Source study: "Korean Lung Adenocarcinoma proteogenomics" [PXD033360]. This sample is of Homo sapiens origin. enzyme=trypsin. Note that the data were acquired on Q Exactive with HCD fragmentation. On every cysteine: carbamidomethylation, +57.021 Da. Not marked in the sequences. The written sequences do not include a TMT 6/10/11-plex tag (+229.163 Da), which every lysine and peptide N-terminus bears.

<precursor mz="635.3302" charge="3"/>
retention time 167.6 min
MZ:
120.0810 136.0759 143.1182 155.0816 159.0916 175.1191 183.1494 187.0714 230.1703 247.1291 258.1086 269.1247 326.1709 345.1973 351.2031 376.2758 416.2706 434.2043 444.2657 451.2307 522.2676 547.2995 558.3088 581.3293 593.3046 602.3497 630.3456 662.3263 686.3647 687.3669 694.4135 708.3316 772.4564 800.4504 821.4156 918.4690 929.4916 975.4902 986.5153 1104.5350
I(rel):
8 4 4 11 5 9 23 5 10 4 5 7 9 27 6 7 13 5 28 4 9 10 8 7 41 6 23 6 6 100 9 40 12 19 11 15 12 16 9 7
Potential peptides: {"DVWGIEGPIDAAFT[Formyl]R": "90%"}
Modified residues: formylation on T14; Formula: C84[13C]4H131N20[15N]O26; Theoretical neutral mass: 1902.9679 Da; Share of listed intensity explained: 82%; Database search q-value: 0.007; Taxon: Homo sapiens; Residues the ladder does not order: F13-T14
Assignments: 175.12 y1, 451.23 y3, 522.27 y4, 593.30 y5, 708.33 y6, 821.42 y7, 918.47 y8, 975.49 y9, 1104.54 y10, 345.20 b1, 444.27 b2, 630.35 b3, 687.37 b4, 800.45 b5, 929.49 b6, 986.52 b7, 434.20 y3-NH3, 416.27 a2, 602.35 a3, 772.46 a5, 155.08 internal-GP, 187.07 internal-EG, 258.11 internal-DAA, 326.17 internal-PID, 120.08 Imm-F, 159.09 Imm-W, 230.17 intact tag